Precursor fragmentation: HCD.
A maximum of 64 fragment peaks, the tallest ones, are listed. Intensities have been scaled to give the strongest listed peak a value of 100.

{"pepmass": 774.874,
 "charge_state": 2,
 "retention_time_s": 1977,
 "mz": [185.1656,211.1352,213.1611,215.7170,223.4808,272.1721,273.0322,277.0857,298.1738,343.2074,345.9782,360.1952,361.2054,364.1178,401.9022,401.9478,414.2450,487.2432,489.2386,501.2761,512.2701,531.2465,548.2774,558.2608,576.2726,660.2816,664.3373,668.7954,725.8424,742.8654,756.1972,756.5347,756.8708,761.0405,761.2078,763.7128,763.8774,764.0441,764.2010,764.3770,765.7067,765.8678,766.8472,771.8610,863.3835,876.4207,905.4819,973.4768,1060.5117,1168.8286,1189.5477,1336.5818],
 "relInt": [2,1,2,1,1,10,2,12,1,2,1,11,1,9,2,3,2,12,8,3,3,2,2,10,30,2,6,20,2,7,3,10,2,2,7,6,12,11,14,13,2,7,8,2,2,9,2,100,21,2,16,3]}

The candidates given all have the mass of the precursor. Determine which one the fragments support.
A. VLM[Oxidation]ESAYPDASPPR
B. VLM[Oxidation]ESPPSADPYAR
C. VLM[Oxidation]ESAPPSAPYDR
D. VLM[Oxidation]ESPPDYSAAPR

VLM[Oxidation]ESPPDYSAAPR, option D.

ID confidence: 99%
Fragment ions:
272.17,y2 +PR
343.21,y3 +A
414.25,y4 +A
501.28,y5 +S
664.34,y6 +Y
876.42,y8 +PD
973.48,y9 +P
487.24,y9(2+)
1060.51,y10 +S
1189.55,y11 +E
1336.58,y12 +M[Oxidation]
668.80,y12(2+)
213.16,b2 +VL
360.20,b3 +M[Oxidation]
489.24,b4 +E
576.27,b5 +S
660.28,y12-17(2+)
512.27,b5-64
558.26,b5-18
185.17,a2
548.28,a5
765.87,prec-18(2+)
277.09,internal M[Oxidation]E
364.12,internal M[Oxidation]ES